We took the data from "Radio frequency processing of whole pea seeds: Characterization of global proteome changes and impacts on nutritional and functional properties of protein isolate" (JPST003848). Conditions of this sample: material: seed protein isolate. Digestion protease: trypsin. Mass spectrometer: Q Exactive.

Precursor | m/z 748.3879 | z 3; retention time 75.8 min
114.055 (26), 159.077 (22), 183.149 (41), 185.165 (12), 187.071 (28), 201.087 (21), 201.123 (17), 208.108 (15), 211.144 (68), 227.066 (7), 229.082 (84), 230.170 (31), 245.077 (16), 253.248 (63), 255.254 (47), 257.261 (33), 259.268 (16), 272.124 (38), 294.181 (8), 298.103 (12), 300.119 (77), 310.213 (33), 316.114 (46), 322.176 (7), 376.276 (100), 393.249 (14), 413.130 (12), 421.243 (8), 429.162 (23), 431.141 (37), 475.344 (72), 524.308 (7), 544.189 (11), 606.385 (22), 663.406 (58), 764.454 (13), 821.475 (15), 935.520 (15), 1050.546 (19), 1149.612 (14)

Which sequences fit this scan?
{"[Acetyl]-ADAEDIQPLVVDNGTGMVK[TMT6plex]": "99%"}

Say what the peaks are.
114.055 is b(1), 159.077 is GT internal, 183.149 is PL-CO internal, 187.071 is DA internal, 201.087 is a(2), 211.144 is PL internal, 227.066 is ED-H2O internal, 229.082 is b(2), 230.170 is whole tag, 245.077 is ED internal, 272.124 is a(3), 298.103 is DAE-H2O internal, 300.119 is b(3), 310.213 is PLV internal, 316.114 is DAE internal, 376.276 is y(1), 429.162 is b(4), 431.141 is DAED internal, 475.344 is y(2), 524.308 is PLVVD internal, 544.189 is b(5), 606.385 is y(3), 663.406 is y(4), 764.454 is y(5), 821.475 is y(6), 935.520 is y(7), 1050.546 is y(8), 1149.612 is y(9)

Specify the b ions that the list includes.
b1, b2, b3, b4 and b5.

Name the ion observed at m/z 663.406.
Ion: y(4). m/z: 663.406. Corresponds to the last 4 residues (GMVK), charge 1+.